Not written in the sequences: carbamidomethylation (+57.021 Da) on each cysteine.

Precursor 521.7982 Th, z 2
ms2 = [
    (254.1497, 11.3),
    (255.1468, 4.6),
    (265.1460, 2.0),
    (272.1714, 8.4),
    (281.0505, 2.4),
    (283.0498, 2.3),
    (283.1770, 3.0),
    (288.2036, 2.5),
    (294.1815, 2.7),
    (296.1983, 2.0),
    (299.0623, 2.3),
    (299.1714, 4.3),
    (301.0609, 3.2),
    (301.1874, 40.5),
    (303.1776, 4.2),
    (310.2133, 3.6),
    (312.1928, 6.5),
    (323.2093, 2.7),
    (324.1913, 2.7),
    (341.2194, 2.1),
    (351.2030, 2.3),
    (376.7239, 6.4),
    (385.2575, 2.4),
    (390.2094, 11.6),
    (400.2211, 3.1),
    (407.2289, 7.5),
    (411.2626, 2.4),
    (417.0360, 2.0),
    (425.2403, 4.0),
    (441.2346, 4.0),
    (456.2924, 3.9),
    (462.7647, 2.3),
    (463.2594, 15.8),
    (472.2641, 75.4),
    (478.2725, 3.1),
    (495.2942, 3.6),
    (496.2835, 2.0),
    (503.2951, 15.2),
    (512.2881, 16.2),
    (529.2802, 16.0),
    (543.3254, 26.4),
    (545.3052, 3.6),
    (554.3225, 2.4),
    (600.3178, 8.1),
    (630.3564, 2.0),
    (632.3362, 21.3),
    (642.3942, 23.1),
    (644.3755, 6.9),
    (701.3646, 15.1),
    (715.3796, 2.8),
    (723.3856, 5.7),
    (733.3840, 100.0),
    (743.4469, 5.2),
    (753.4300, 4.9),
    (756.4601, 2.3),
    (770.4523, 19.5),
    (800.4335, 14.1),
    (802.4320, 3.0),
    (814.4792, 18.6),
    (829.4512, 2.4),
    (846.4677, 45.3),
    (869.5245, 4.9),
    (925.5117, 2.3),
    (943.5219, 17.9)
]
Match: VPITELSGAR [very high]
Monoisotopic mass: 1041.5819 Da; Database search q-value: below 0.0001; From protein: Endonuclease MutS2 (mutS2, Q1D4Q8); Protein positions: 679-688; Precursor neutral mass: 1041.582 Da
Assignments: [(294.1815, "internal-PIT-H2O"), (303.1776, "y3"), (310.2133, "b3"), (312.1928, "internal-PIT"), (390.2094, "y4"), (411.2626, "b4"), (441.2346, "internal-PITE"), (463.2594, "y9-H2O++"), (472.2641, "y9++"), (503.2951, "y5"), (554.3225, "internal-PITEL"), (632.3362, "y6"), (715.3796, "y7-H2O"), (733.3840, "y7"), (846.4677, "y8"), (925.5117, "y9-H2O"), (943.5219, "y9")]
Likely interfering peptide: QLVTAPMPGK (2+, m/z 521.29): y3 301.1874, b3 341.2194, y5 529.2802, y6 600.3178, y7 701.3646, y8 800.4335

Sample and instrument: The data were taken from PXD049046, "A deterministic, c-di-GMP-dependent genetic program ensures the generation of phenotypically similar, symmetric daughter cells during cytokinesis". The sample is from Myxococcus xanthus. Sample conditions: material: cells; treatment: biotin 100 µM and cephalexin 35 µg/ml; time: 4 h; medium: 1% CTT liquid medium; extract: streptavidin enrichment of biotinylated proteins, on-bead tryptic digest. Digestion was done with trypsin. Spectra from Orbitrap Exploris 480, fragmentation method HCD.